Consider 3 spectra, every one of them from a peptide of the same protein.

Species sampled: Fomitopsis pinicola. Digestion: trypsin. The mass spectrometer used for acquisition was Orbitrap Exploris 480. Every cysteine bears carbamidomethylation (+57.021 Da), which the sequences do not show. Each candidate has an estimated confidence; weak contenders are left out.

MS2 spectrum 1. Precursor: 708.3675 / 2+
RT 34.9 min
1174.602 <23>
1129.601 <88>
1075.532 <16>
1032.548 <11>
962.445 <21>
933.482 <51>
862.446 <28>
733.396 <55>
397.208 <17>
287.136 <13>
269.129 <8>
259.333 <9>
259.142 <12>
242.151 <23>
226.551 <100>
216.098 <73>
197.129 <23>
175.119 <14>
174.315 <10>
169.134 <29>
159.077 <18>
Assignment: SAGAPVAEPYAVQR, very strong
Fragment ions:
y10	1129.601
b3	216.098
y6	733.396
y8	933.482
internal PV-CO	169.134
y7	862.446
internal PV	197.129
b2	159.077
internal PVAE	397.208
y1	175.119
b4	287.136
a4	259.142
y9	1032.548
b4-H2O	269.129

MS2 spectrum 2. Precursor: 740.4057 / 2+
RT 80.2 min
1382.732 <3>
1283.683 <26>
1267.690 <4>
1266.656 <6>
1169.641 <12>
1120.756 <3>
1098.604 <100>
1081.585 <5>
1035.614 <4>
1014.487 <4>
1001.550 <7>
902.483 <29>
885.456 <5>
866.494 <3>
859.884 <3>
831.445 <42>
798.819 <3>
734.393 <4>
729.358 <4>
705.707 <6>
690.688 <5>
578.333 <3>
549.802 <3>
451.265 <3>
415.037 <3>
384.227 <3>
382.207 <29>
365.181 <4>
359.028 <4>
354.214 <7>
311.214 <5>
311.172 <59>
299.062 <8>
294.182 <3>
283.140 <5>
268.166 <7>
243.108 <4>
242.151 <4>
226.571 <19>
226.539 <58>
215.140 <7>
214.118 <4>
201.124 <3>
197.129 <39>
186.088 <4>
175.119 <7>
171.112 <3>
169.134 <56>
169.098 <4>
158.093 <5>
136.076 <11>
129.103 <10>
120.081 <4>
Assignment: PVNAPVAPVANFQR, very strong
Fragment ions:
y10	1098.604
b3	311.172
a2	169.134
y7	831.445
b2	197.129
y8	902.483
b4	382.207
y12	1283.683
y11	1169.641
a4	354.214
y9	1001.550
y1	175.119
internal APV	268.166
y12-NH3	1266.656
y1-NH3	158.093
y10-NH3	1081.585
y8-NH3	885.456
internal NAP	283.140
internal NA	186.088
internal AP	169.098
b4-NH3	365.181
internal VN	214.118
immonium F	120.081
y6	734.393
b6	578.333
y10^2+	549.802
internal VA	171.112

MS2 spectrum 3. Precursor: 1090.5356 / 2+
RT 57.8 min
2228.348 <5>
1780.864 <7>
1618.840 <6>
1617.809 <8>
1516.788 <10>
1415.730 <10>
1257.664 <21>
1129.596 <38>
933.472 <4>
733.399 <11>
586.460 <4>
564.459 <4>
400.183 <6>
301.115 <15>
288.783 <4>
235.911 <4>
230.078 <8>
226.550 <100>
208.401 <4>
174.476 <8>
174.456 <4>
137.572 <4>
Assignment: DNAVYTTSAGAPVAEPYAVQR, very strong
Fragment ions:
y10	1129.596
y12	1257.664
b3	301.115
y6	733.399
y14	1415.730
y15	1516.788
y16	1617.809
b2	230.078
y17	1780.864
b4	400.183
y8	933.472

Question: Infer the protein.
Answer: Catalase (FOMPIDRAFT_1147363, S8E811, Fomitopsis schrenkii).

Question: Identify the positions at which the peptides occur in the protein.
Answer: DNAVYTTSAGAPVAEPYAVQR (11-31), SAGAPVAEPYAVQR (18-31), PVNAPVAPVANFQR (362-375).

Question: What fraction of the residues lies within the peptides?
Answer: The covered part amounts to 35 of 512 residues (7%).